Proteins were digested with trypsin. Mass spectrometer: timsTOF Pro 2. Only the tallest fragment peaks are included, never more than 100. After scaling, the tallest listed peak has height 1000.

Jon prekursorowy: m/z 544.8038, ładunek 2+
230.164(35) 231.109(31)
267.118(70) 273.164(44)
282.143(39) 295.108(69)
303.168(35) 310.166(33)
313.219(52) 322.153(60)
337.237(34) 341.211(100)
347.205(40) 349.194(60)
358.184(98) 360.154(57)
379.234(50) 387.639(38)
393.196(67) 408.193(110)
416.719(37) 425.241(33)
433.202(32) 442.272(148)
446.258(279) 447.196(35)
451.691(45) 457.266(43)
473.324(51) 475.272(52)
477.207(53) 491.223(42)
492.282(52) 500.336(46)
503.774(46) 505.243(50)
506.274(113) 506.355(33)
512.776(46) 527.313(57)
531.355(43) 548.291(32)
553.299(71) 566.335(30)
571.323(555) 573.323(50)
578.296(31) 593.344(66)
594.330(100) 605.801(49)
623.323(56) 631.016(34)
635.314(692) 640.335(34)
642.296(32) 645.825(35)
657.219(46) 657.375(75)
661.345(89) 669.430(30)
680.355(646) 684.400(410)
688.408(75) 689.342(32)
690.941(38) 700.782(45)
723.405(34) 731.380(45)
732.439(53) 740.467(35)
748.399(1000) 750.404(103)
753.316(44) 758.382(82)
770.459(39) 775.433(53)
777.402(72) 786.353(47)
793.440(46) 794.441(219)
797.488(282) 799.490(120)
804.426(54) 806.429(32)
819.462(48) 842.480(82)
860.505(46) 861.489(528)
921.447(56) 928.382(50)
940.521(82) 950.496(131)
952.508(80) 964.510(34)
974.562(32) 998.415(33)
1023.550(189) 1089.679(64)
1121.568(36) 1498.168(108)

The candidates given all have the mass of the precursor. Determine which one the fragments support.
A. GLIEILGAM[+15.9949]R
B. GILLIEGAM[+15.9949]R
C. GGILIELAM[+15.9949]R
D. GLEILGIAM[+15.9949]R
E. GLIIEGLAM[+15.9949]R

C.

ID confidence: 99%
Explained peaks: 322.153 -> y2+, 393.196 -> y3+, 442.272 -> y4-CH4SO+, 506.274 -> y4+, 635.314 -> y5+, 684.400 -> y6-CH4SO+, 731.380 -> y6-NH3+, 748.399 -> y6+, 797.488 -> y7-CH4SO+, 861.489 -> y7+, 974.562 -> y8+
Probable second peptide in the scan: M[+15.9949]FLSFPTTK/2 at m/z 544.28, with 295.108 -> b2+, 408.193 -> b3+, 446.258 -> y4+, 642.296 -> b5+, 680.355 -> y6+, 793.440 -> y7+